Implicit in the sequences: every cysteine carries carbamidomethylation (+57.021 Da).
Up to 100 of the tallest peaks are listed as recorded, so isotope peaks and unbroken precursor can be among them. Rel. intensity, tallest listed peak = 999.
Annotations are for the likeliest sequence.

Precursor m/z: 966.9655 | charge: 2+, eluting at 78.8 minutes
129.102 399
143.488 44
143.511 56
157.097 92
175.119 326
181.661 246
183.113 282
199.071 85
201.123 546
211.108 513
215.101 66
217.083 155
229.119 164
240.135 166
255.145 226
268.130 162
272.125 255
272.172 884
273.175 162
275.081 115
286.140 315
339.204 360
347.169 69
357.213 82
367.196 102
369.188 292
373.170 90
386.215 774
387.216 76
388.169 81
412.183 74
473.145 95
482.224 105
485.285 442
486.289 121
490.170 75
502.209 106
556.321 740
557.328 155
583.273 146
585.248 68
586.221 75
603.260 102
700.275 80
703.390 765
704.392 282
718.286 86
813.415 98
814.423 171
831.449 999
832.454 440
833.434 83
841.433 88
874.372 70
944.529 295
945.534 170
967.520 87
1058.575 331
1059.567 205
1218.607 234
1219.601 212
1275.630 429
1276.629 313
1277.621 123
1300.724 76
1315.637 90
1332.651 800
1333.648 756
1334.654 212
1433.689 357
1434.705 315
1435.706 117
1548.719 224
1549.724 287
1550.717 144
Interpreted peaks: 175.12 is y1 +R, 272.17 is y2 +P, 386.22 is y3 +N, 485.29 is y4 +V, 556.32 is y5 +A, 703.39 is y6 +F, 831.45 is y7 +Q, 944.53 is y8 +I, 1058.58 is y9 +N, 1218.61 is y10 +C, 1275.63 is y11 +G, 1332.65 is y12 +G, 1433.69 is y13 +T, 1548.72 is y14 +D, 229.12 is b2 +EV, 286.14 is b3 +G, 255.15 is y2-NH3, 369.19 is y3-NH3, 814.42 is y7-NH3, 211.11 is b2-H2O, 268.13 is b3-H2O, 367.20 is b4-H2O, 482.22 is b5-H2O, 583.27 is b6-H2O, 201.12 is a2, 129.10 is int(VG-CO), 157.10 is int(VG), 199.07 is int(DT-H2O), 217.08 is int(DT), 272.13 is int(GVD), 275.08 is int(CN), 347.17 is int(QFA), 373.17 is int(GVDT), 273.18 is y2 M+1, 387.22 is y3 M+1, 486.29 is y4 M+1, 557.33 is y5 M+1, 704.39 is y6 M+1, 832.45 is y7 M+1, 945.53 is y8 M+1, 1219.60 is y10 M+1, 1276.63 is y11 M+1, 1333.65 is y12 M+1, 1334.65 is y12 M+2, 1549.72 is y14 M+1, 1550.72 is y14 M+2
Best candidate: EVGVDTGGCNIQFAVNPR
Estimated confidence: very high
Modified residues: only the fixed ones
Elemental formula: C81H129N25O28S
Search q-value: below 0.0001
Organism: Mycobacterium tuberculosis
Order not shown by the fragments: E1-V2

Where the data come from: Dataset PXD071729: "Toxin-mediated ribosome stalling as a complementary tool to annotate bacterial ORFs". Derived from Mycobacterium tuberculosis H37Rv. Digestion was done with trypsin. Acquisition instrument: Orbitrap Eclipse.